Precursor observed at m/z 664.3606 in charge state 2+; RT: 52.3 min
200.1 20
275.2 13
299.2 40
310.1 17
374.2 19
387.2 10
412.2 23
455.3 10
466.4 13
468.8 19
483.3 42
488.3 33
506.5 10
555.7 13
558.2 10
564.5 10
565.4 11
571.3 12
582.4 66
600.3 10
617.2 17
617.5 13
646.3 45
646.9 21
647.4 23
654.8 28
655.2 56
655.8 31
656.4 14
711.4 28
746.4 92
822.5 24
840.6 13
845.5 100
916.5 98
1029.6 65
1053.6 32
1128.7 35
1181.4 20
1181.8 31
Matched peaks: 200.1 (b2), 275.2 (y2), 299.2 (b3), 374.2 (y3), 412.2 (b4), 455.3 (a5), 466.4 (b5-NH3), 483.3 (b5), 488.3 (y4), 506.5 (y9-H2O^2), 582.4 (b6), 600.3 (y5-NH3), 617.2 (y5), 655.2 (p-H2O^2), 711.4 (b7), 746.4 (y6), 845.5 (y7), 916.5 (y8), 1029.6 (y9), 1053.6 (b10), 1128.7 (y10)
Sequence: AQVLAVEENVQK [almost certain, 99%]
Mods: none
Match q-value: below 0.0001
Measured neutral mass: 1326.707 Da

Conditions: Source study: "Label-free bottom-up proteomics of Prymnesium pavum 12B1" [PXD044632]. The specimen is from Prymnesium parvum. Recorded for this sample: strain: 12B1; material: lyophilized cell pellet; extract: tryptic peptides (urea/SDS lysate). Proteolytic enzyme: trypsin. Recorded with CID fragmentation (instrument: Orbitrap Fusion). Fragment m/z values are accurate only to about 0.5.